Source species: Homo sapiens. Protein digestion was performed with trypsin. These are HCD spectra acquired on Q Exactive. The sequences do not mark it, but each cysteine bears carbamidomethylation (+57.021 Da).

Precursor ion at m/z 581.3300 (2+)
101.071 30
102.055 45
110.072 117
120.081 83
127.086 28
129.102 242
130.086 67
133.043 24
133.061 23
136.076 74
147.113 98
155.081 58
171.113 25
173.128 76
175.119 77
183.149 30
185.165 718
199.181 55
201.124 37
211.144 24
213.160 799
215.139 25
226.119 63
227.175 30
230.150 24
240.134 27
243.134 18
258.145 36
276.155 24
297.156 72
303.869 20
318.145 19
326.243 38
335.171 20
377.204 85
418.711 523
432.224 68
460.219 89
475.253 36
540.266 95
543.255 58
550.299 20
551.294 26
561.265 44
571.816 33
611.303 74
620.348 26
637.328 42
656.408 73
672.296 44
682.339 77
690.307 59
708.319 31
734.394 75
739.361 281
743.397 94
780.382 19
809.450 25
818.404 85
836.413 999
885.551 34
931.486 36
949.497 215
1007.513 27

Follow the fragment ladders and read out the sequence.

In neutral form, the 2+ precursor at m/z 581.3300 has a mass of 1160.645 Da.

Reading the y ions from the C-terminus, with water plus a proton (19.018) as the start:
y1 147.113: +128.095 = K
y2 276.155: +129.042 = E
y3 377.204: +101.049 = T
y4 540.266: +163.062 = Y
y5 611.303: +71.037 = A
y6 682.339: +71.036 = A
y7 739.361: +57.022 = G
y8 836.413: +97.052 = P
y9 949.497: +113.084 = L/I
End of the y ladder to MH+: 212.16 = a gap that fits L/I + V (order open)

The b series is read from the N-terminus and starts from a proton (1.007):
b2 213.160: +212.153 = a gap that fits L/I + V (order open)
b3 326.243: +113.083 = L/I

Result: [gap 212.153]LPGAAYTEK, incomplete where a mass is shown. Each L may be isoleucine.

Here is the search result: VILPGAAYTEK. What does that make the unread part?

Gap 212.153 -> VI (212.152)
Whole peptide: calculated 1160.644 Da, measured 1160.645.

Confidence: 99%
Annotation: y(8) at 836.413; b(2) at 213.160; a(2) at 185.165; y(8)^2+ at 418.711; y(7) at 739.361; y(1)-H2O at 129.102; y(9) at 949.497; y(1) at 147.113; y(4) at 540.266; internal PGAAY at 460.219; y(8)-H2O at 818.404; y(3) at 377.204; y(6) at 682.339; Y immonium at 136.076; y(5) at 611.303; internal PGAA at 297.156; y(1)-NH3 at 130.086; internal PGA at 226.119; internal PG at 155.081; internal IL-CO at 199.181; E immonium at 102.055; internal PGAAYT at 561.265; b(3) at 326.243; y(2)-H2O at 258.145; y(9)^2+ at 475.253; y(9)-H2O at 931.486; internal IL at 227.175; internal LP-CO at 183.149; internal PG-CO at 127.086; y(2) at 276.155; internal LP at 211.144